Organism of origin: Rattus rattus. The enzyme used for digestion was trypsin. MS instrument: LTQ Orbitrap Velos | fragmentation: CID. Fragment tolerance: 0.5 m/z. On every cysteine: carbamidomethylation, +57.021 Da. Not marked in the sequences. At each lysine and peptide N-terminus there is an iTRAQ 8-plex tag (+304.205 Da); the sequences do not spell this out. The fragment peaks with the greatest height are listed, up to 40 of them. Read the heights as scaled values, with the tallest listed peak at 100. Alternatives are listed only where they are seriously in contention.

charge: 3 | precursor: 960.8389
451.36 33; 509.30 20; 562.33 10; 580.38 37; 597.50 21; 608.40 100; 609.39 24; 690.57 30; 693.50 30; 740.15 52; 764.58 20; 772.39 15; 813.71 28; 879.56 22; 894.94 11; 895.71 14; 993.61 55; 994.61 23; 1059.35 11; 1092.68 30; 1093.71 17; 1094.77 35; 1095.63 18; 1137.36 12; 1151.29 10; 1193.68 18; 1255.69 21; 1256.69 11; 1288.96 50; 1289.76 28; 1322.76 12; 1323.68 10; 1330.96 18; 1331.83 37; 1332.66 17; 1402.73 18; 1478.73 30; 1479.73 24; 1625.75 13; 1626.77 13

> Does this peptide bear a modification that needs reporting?
Yes, the peptide has oxidation on M6.

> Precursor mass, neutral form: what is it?
2879.495 Da, where the mass equals 3 times (m/z − 1.00728).

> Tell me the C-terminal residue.
The residue is lysine (K).

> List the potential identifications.
GFVPNM[Oxidation]QVEGVFYVNDALEK
Confidence: very strong

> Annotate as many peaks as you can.
451.36 y1 | 580.38 y2 | 693.50 y3 | 764.58 y4 | 879.56 y5 | 993.61 y6 | 1092.68 y7 | 1255.69 y8 | 1402.73 y9 | 1137.36 y17++ | 509.30 b2 | 608.40 b3 | 1193.68 b8 | 597.50 b8++ | 1322.76 b9 | 690.57 b10++ | 1478.73 b11 | 740.15 b11++ | 1625.75 b12 | 813.71 b12++ | 894.94 b13++ | 1059.35 b16++ | 1094.77 b17++ | 1151.29 b18++ | 562.33 y2-H2O | 609.39 b3 M+1 | 994.61 y6 M+1 | 1093.71 y7 M+1 | 1256.69 y8 M+1 | 1323.68 b9 M+1 | 1479.73 b11 M+1 | 1626.77 b12 M+1

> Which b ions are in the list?
b2, b3, b8, b9, b10, b11, b12, b13, b16, b17 and b18.

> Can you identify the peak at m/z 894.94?
The peak at m/z 894.94 belongs to b13++, i.e. the first 13 residues (GFVPNMQVEGVFY), charge 2+.